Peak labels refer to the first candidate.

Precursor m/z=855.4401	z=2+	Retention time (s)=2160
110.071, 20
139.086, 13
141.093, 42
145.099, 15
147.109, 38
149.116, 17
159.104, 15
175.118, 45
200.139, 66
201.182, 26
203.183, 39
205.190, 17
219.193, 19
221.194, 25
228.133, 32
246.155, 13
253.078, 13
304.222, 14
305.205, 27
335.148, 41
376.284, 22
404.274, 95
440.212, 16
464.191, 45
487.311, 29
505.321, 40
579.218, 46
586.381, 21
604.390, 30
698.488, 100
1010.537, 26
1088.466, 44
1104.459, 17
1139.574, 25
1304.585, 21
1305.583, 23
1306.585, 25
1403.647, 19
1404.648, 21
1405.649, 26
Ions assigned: 175.118 y1 +R, 246.155 y2 +A, 1010.537 y9, 1139.574 y10 +E, 228.133 b2 +NI, 440.212 b4-H2O, 200.139 a2, 110.071 immonium H
Sequence: NIETIEGTNIHLEAR
Chance of being right: 70%

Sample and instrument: The sample derives from Penaeus vannamei. Sample conditions: material: hepatopancreas; treatment: white spot syndrome virus infection; time: 12 h post infection. The proteins underwent trypsin digestion. Instrument of acquisition: Q Exactive HF.